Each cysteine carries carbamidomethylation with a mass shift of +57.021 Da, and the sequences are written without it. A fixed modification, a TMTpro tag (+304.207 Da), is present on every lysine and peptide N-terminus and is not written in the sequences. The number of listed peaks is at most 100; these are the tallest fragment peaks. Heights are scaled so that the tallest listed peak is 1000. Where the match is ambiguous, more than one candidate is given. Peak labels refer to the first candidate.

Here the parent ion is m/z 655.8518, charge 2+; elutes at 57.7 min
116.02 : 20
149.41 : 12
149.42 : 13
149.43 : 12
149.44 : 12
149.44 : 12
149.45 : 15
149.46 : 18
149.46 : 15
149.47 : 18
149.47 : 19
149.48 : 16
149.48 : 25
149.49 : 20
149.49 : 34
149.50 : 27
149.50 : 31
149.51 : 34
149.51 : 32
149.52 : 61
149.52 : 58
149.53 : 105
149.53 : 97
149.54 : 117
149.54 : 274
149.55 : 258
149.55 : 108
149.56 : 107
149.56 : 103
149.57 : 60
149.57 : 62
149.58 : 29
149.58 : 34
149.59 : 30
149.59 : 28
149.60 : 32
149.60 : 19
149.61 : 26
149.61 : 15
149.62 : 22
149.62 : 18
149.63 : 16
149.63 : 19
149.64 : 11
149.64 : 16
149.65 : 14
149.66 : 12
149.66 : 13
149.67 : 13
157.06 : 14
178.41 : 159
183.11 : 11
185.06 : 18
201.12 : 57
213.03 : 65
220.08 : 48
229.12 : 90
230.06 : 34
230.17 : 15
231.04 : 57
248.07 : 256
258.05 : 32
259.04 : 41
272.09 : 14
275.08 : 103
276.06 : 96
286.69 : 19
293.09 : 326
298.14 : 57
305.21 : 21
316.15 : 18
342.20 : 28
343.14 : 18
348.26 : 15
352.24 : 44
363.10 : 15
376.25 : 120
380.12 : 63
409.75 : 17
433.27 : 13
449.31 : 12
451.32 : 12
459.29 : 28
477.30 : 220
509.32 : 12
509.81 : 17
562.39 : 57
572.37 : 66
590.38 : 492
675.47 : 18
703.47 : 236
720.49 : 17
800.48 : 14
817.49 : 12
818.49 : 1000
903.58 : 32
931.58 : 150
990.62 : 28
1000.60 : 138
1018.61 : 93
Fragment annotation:
y2 +CN	293.09
y3 +S	380.12
b1 +A	376.25
b2 +T	477.30
b3 +I	590.38
b4 +L	703.47
b5 +D	818.49
b6 +L	931.58
b7 +S	1018.61
y2-H2O	275.08
y2-NH3	276.06
y3-NH3	363.10
b2-H2O	459.29
b3-H2O	572.37
b5-H2O	800.48
b7-H2O	1000.60
a1	348.26
a2	449.31
a3	562.39
a4	675.47
a6	903.58
a7	990.62
int LS-H2O	183.11
int LS	201.12
int SC-CO	220.08
int LD	229.12
int SC-H2O	230.06
int SC	248.07
int DLS-H2O	298.14
int DLS	316.15
int ILD	342.20
cleaved tag	305.21
Match: ATILDLSCN
Probability: 99%
PTMs: only the fixed ones; Monoisotopic mass: 1309.6872 Da; Precursor mass error: +1.4 ppm; Share of listed intensity explained: 59%; Bond coverage: 7 of 8; Organism: Homo sapiens; Measured neutral mass: 1309.689 Da; Residues whose order the peaks leave open: C8-N9

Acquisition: This sample is of Homo sapiens origin. Sample conditions: strain: HCT116; material: cell lysate; extract: soluble fraction after 48-58 °C heat gradient; multiplexed treatments: water control, O-acetyl-ADP-ribose, ADP-ribose, nicotinamide, NAD, AMP (1 mM each). Digested with trypsin. Recorded with HCD fragmentation (instrument: Orbitrap Fusion Lumos).